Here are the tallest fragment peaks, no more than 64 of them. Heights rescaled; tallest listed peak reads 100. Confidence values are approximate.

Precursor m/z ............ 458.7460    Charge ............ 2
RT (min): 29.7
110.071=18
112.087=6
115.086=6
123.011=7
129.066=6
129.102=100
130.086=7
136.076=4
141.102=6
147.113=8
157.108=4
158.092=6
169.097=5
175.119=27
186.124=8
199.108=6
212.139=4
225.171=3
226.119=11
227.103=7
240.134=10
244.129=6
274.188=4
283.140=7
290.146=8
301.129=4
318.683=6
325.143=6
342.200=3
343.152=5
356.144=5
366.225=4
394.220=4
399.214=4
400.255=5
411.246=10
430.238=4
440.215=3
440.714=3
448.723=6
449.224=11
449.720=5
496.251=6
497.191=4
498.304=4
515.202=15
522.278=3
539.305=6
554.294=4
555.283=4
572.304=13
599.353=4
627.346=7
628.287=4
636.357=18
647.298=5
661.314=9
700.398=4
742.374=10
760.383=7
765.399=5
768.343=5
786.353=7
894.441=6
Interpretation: RIVEEDR
Confidence: 90%
Also possible: none
Elemental formula: C37H65N13O14
Monoisotopic mass: 915.4774 Da
Backbone bonds with an ion: 5 of 6
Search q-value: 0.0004
Precursor neutral mass: 915.477 Da
Fragment annotation:
175.119 y1
742.374 b6
290.146 y2
760.383 y6
627.346 b5
112.087 immonium R-NH3
158.092 y1-NH3
647.298 y5
599.353 a5
157.108 y1-H2O
498.304 b4

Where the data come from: Peptides were generated by digestion with trypsin. Spectra from Orbitrap Exploris 480, fragmentation method HCD.